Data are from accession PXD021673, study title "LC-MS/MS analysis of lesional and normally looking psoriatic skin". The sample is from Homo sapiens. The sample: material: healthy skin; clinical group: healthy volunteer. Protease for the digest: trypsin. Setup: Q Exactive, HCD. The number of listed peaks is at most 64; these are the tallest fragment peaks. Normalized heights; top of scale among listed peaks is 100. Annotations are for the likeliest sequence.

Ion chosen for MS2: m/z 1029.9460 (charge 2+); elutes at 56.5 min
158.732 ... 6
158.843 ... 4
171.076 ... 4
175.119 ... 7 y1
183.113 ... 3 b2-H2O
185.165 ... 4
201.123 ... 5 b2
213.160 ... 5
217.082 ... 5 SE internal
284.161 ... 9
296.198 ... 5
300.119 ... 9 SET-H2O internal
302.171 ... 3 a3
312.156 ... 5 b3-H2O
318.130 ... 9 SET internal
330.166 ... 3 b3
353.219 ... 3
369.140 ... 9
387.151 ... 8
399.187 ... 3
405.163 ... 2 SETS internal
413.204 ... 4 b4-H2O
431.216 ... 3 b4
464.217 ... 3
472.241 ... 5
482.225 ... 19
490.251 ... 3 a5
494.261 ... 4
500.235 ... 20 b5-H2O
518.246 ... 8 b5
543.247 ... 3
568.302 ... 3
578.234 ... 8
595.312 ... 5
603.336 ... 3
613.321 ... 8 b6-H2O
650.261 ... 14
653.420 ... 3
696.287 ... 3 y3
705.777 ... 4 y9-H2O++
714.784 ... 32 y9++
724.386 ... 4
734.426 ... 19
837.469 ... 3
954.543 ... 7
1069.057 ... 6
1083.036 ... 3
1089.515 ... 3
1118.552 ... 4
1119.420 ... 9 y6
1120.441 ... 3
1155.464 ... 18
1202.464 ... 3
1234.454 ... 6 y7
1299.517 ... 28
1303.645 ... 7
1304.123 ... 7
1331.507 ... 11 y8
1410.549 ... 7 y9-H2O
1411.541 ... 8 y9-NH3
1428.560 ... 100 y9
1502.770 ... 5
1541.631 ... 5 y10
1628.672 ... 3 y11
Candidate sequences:
1) ISETSLPPDMYEC(gsh)LR, high
Formula: C85H135N21O32S3 | Theoretical neutral mass: 2057.8744 Da | Explained intensity: 53% | Cleavages seen: 10 of 14 | Neutral mass: 2057.877 Da | Order not shown by the fragments: I1-S2, M10-E12, C13-L14